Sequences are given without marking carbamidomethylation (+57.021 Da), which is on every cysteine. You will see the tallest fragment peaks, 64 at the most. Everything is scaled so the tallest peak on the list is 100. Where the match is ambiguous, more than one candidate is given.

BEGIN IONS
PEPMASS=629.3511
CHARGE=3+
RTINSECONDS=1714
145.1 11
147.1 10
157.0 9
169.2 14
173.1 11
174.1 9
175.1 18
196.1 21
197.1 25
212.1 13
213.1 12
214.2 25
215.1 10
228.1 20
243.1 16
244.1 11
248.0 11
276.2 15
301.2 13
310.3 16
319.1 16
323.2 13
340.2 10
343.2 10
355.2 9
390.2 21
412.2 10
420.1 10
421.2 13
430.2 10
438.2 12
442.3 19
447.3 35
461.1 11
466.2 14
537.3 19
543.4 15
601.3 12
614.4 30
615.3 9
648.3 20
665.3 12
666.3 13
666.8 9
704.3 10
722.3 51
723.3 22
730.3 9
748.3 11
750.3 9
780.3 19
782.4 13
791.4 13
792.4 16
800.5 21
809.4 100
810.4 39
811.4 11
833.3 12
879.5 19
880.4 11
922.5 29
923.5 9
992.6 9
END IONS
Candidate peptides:
* QILEAPNKLVNEVQYK	firm, 99%
Mods: none | Formula: C85H140N22O26 | Theoretical neutral mass: 1885.0309 Da | Precursor mass error: +0.3 ppm | Bonds covered: 9 of 15 | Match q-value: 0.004 | Protein: Plastid lipid-associated protein/fibrillin conserved domain-containing protein (CHLRE_07g325736v5, A0A2K3DJF7) | Protein's organism: Chlamydomonas reinhardtii | Measured neutral mass: 1885.031 Da | Order not fixed by the main ion series: Q1-L3, E4-K8
Interpreted peaks:
b8++ 447.3
a2 214.2
y5-H2O 648.3
y4 537.3
y7 879.5
y6 780.3
y2 310.3
b4-H2O 466.2
y3-NH3 421.2
y5 666.3
y3 438.2
y7 M+1 880.4
b7-H2O 748.3
y1 147.1
b3 355.2
y8 992.6

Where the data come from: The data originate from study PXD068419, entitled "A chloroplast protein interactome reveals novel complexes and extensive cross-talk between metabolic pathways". Sample organism: Chlamydomonas reinhardtii. Affinity purification-mass spectrometry of Venus-3xFLAG-tagged chloroplast proteins in Chlamydomonas reinhardtii was used to map chloroplast protein-protein interactions. Each tagged bait line was purified twice from independently grown cultures, and co-purifying proteins were identified by LC-MS/MS. The sample: material: cells; genotype: expressing Venus-3xFLAG-tagged chloroplast protein; treatment: anti-FLAG affinity purification; medium: TP medium, air bubbling, 150 umol photons m-2 s-1 light; extract: FLAG pull-down eluate, in-gel tryptic digest. Proteolytic enzyme: trypsin. Data acquired on Orbitrap Fusion Lumos. Fragments were measured at unit resolution, so match them within 0.5 m/z.